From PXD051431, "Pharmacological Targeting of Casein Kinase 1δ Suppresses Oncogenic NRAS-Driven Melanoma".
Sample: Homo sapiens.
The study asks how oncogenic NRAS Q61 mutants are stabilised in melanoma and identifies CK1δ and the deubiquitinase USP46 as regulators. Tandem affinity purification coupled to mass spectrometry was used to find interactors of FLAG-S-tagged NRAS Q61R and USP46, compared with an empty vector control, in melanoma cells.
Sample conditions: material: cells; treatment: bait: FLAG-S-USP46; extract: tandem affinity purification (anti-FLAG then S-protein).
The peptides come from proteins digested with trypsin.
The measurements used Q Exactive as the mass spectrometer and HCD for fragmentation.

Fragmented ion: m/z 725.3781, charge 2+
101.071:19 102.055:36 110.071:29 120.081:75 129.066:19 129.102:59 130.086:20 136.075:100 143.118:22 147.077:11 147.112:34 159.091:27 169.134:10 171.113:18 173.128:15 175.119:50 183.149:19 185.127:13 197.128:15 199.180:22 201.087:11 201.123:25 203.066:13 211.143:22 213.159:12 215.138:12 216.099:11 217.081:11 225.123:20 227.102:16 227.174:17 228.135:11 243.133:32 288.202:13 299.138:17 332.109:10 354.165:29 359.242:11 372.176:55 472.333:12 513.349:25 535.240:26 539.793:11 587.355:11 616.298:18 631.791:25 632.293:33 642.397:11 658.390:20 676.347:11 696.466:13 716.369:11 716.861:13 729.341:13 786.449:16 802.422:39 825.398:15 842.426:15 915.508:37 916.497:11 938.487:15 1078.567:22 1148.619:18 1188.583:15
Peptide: [Formyl]-ITEYLC[Carbamidomethyl]EPLRK [85%]
Mods: formylation on the N-terminus and carbamidomethylation on C6; Molecular formula: C64H104N16O20S; Mass error: +5.7 ppm; Share of listed intensity explained: 42%; Backbone bonds with an ion: 7 of 10; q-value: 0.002; Neutral mass: 1448.742 Da
Labelled peaks:
101.071 19 ?
102.055 36 immonium E
110.071 29 ?
120.081 75 ?
129.066 19 ?
129.102 59 y1-H2O
130.086 20 y1-NH3
136.075 100 immonium Y
143.118 22 ?
147.077 11 ?
147.112 34 y1
159.091 27 ?
169.134 10 ?
171.113 18 ?
173.128 15 ?
175.119 50 ?
183.149 19 ?
185.127 13 ?
197.128 15 ?
199.180 22 ?
201.087 11 ?
201.123 25 ?
203.066 13 ?
211.143 22 ?
213.159 12 ?
215.138 12 a2
216.099 11 ?
217.081 11 ?
225.123 20 b2-H2O
227.102 16 ?
227.174 17 ?
228.135 11 ?
243.133 32 b2
288.202 13 ?
299.138 17 ?
332.109 10 ?
354.165 29 b3-H2O
359.242 11 ?
372.176 55 b3
472.333 12 ?
513.349 25 y4
535.240 26 b4
539.793 11 y8 2+
587.355 11 ?
616.298 18 ?
631.791 25 ?
632.293 33 ?
642.397 11 y5
658.390 20 ?
676.347 11 ?
696.466 13 ?
716.369 11 prec-H2O 2+
716.861 13 prec-NH3 2+
729.341 13 ?
786.449 16 ?
802.422 39 y6
825.398 15 ?
842.426 15 ?
915.508 37 y7
916.497 11 ?
938.487 15 ?
1078.567 22 y8
1148.619 18 ?
1188.583 15 ?